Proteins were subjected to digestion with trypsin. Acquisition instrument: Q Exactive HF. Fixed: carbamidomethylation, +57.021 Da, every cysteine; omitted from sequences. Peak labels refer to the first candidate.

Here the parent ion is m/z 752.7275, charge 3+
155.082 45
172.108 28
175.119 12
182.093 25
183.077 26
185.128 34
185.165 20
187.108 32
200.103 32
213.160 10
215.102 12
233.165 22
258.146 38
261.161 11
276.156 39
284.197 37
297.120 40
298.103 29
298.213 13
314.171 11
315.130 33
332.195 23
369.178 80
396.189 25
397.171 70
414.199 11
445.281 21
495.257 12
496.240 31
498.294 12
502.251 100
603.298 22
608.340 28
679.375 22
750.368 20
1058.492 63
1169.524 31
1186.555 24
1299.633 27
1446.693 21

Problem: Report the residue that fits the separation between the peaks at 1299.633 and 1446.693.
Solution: The difference is 147.060, which corresponds to phenylalanine (F), residue mass 147.068.

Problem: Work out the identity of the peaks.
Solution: 276.156 y2+, 502.251 y4+, 603.298 y5+, 750.368 y6+, 1058.492 y9+, 1186.555 y10+, 1299.633 y11+, 1446.693 y12+, 200.103 b2+, 315.130 b3+, 414.199 b4+, 258.146 y2-H2O+, 1169.524 y10-NH3+, 182.093 b2-H2O+, 183.077 b2-NH3+, 297.120 b3-H2O+, 298.103 b3-NH3+, 396.189 b4-H2O+, 397.171 b4-NH3+, 495.257 b5-H2O+, 496.240 b5-NH3+, 608.340 b6-H2O+, 679.375 b7-H2O+, 172.108 a2+, 185.128 internal-LA, 185.165 internal-VL-CO, 187.108 internal-DV-CO, 213.160 internal-VL, 215.102 internal-DV, 233.165 internal-LF-CO, 261.161 internal-LF, 284.197 internal-VLA, 298.213 internal-LAL, 314.171 internal-DVV, 332.195 internal-ALF, 445.281 internal-LALF

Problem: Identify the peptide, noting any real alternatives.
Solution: QADVVLALFLQGNHFTPEEK (99%)

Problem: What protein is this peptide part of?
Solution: Kojibiose phosphorylase (MLI01_04840, A0A4Y4B456, Microbacterium maritypicum), residues 622 to 641; the same sequence is also encoded elsewhere (other genes: 3).

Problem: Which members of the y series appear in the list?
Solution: y2, y4, y5, y6, y9, y10, y11 and y12.